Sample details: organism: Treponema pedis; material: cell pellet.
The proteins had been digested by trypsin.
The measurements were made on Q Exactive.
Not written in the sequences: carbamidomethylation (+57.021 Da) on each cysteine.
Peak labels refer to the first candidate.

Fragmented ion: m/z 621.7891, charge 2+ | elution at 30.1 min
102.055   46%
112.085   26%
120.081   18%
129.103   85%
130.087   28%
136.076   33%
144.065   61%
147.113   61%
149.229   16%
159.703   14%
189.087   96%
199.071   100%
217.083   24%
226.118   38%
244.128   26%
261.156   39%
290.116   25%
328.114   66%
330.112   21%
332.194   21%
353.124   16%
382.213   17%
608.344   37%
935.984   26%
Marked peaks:
- y1 +K, 147.113
- y2 +N, 261.156
- y3 +A, 332.194
- y5 +LY, 608.344
- b2 +DT, 217.083
- y1-H2O, 129.103
- y1-NH3, 130.087
- y2-NH3, 244.128
- b2-H2O, 199.071
- b3-H2O, 328.114
- a2, 189.087
- int AM[+15.9949]A, 290.116
- imm(E), 102.055
- imm(Y), 136.076
Match: DTEAM[+15.9949]ALYANK
Reliability: confident
Next best: none
Mods: oxidation on M5 | Elemental formula: C52H83N13O20S | Theoretical neutral mass: 1241.5598 Da | Mass error: +3.1 ppm | Bond coverage: 5 of 10 | Observed mass: 1241.564 Da | Stretches of unproven order: D1-T2, E3-A6, L7-Y8